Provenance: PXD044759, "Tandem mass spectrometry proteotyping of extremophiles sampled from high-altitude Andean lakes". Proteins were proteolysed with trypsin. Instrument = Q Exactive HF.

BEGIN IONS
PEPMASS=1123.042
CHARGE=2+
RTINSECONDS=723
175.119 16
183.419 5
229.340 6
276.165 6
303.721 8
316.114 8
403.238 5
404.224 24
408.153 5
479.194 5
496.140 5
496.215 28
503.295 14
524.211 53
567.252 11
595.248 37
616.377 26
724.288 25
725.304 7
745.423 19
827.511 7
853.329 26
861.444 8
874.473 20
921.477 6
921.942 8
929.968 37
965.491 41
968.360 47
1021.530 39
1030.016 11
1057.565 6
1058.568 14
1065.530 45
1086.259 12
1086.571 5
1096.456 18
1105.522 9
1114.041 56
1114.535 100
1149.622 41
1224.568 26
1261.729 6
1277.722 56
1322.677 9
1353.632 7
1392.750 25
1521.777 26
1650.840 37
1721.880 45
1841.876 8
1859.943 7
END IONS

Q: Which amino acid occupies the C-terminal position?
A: Arginine (R)

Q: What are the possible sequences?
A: DAEAHAEEDKKFEELVQTR - very high

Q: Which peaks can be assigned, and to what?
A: 175.119 y1; 276.165 y2; 316.114 b3; 404.224 y3; 496.215 a5; 503.295 y4; 524.211 b5; 567.252 a6; 595.248 b6; 616.377 y5; 724.288 b7; 745.423 y6; 853.329 b8; 861.444 y14++; 874.473 y7; 929.968 y15++; 965.491 y16++; 968.360 b9; 1021.530 y8; 1030.016 y17++; 1065.530 y18++; 1096.456 b10; 1114.041 parent-H2O++; 1114.535 parent-NH3++; 1149.622 y9; 1224.568 b11; 1277.722 y10; 1392.750 y11; 1521.777 y12; 1650.840 y13; 1721.880 y14; 1841.876 b16

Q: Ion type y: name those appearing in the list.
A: y1, y2, y3, y4, y5, y6, y7, y8, y9, y10, y11, y12, y13, y14, y15, y16, y17 and y18.

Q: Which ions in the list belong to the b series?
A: b3, b5, b6, b7, b8, b9, b10, b11 and b16.

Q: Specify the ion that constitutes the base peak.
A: The peak at m/z 1114.535 comes from parent-NH3++, that is, the whole peptide after loss of ammonia.